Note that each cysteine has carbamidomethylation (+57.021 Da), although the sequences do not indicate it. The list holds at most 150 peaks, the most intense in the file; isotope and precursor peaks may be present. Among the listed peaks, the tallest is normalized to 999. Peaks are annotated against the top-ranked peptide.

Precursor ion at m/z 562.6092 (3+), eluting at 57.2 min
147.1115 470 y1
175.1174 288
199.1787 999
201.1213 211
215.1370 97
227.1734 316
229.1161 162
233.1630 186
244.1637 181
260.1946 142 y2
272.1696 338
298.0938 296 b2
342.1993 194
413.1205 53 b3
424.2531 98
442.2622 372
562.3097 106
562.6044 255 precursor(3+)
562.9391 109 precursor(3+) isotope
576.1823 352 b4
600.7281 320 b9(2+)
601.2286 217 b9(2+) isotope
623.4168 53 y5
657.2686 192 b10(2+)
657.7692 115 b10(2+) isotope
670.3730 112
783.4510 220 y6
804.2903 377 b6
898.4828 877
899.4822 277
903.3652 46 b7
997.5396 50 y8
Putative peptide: HCDYLDVCHLLLK (secure, 99%)
Modifications: only the fixed ones
Bonds covered: 11 of 12
Observed mass: 1684.806 Da
Order taken from the database: H1-C2

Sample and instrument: Peptides were generated by digestion with trypsin. Source instrument: Q Exactive.